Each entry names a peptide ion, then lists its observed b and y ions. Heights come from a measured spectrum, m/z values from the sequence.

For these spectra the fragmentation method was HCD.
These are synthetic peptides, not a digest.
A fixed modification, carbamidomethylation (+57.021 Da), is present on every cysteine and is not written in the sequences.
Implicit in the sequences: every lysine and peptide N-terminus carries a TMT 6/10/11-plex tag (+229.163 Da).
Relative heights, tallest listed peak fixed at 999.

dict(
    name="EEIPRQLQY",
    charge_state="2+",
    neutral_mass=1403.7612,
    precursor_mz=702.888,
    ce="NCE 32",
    m_z=np.array([359.213, 427.750, 488.255, 491.780, 548.322, 601.339, 612.351, 804.436, 917.520, 1046.563]),
    RelativeIntensity=np.array([222, 222, 555, 111, 111, 999, 666, 444, 444, 333]),
    assignment=["b1+", "b5++", "b2+", "b6++", "b7++", "b3+", "b8++", "y6+", "y7+", "y8+"]
)

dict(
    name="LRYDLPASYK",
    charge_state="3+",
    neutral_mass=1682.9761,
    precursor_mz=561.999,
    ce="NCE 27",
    m_z=np.array([250.181, 376.276, 389.226, 397.734, 445.768, 494.295, 529.813, 539.339, 573.329, 626.371, 654.861, 697.408, 777.446, 794.461, 890.530, 907.545]),
    RelativeIntensity=np.array([20, 100, 999, 120, 260, 70, 90, 90, 60, 150, 20, 70, 40, 190, 30, 150]),
    assignment=["b2++", "y1+", "b4++", "y5++", "b5++", "b6++", "b7++", "y2+", "b8++", "y3+", "b9++", "y4+", "b4+", "y5+", "b5+", "y6+"]
)

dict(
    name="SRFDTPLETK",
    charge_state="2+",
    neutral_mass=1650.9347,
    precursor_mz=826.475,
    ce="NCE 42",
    m_z=np.array([317.202, 376.276, 467.253, 473.303, 477.323, 606.366, 620.372, 735.399, 816.503, 836.446, 917.551, 1032.578, 1046.583, 1175.626, 1179.646, 1276.673]),
    RelativeIntensity=np.array([110, 370, 20, 200, 380, 150, 90, 999, 230, 50, 160, 40, 30, 80, 30, 20]),
    assignment=["b1+", "y1+", "b6++", "b2+", "y2+", "y3+", "b3+", "b4+", "y5+", "b5+", "y6+", "y7+", "b7+", "b8+", "y8+", "b9+"]
)

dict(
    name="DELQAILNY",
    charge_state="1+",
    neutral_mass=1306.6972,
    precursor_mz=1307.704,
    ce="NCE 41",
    m_z=np.array([345.197, 474.240, 587.324, 715.382, 786.419, 899.504]),
    RelativeIntensity=np.array([490, 999, 599, 929, 290, 30]),
    assignment=["b1+", "b2+", "b3+", "b4+", "b5+", "b6+"]
)

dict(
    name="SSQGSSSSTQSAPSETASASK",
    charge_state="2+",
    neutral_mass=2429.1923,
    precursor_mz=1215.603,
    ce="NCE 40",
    m_z=np.array([317.202, 376.276, 404.234, 463.308, 532.293, 534.345, 589.314, 621.377, 676.346, 692.414, 763.378, 793.462, 850.410, 922.504, 937.442, 1009.536, 1038.490, 1106.589, 1166.549, 1177.626, 1253.581, 1264.658, 1324.618]),
    RelativeIntensity=np.array([150, 330, 200, 380, 210, 270, 150, 340, 200, 200, 150, 250, 180, 80, 170, 80, 150, 999, 230, 140, 390, 120, 300]),
    assignment=["b1+", "y1+", "b2+", "y2+", "b3+", "y3+", "b4+", "y4+", "b5+", "y5+", "b6+", "y6+", "b7+", "y7+", "b8+", "y8+", "b9+", "y9+", "b10+", "y10+", "b11+", "y11+", "b12+"]
)

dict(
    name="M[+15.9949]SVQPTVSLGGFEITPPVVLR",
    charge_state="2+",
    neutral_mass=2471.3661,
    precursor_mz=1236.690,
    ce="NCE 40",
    m_z=np.array([175.119, 288.203, 377.206, 387.271, 464.238, 486.340, 563.306, 583.393, 680.445, 691.365, 781.493, 889.465, 894.577, 988.534, 1023.620, 1075.566, 1170.688, 1227.710, 1284.731, 1397.815, 1484.847, 1583.916, 1684.963, 1782.016, 1910.075]),
    RelativeIntensity=np.array([390, 80, 170, 90, 230, 20, 230, 120, 999, 290, 240, 70, 320, 50, 100, 30, 80, 130, 450, 240, 529, 200, 130, 949, 120]),
    assignment=["y1+", "y2+", "b1+", "y3+", "b2+", "y4+", "b3+", "y5+", "y6+", "b4+", "y7+", "b6+", "y8+", "b7+", "y9+", "b8+", "y10+", "y11+", "y12+", "y13+", "y14+", "y15+", "y16+", "y17+", "y18+"]
)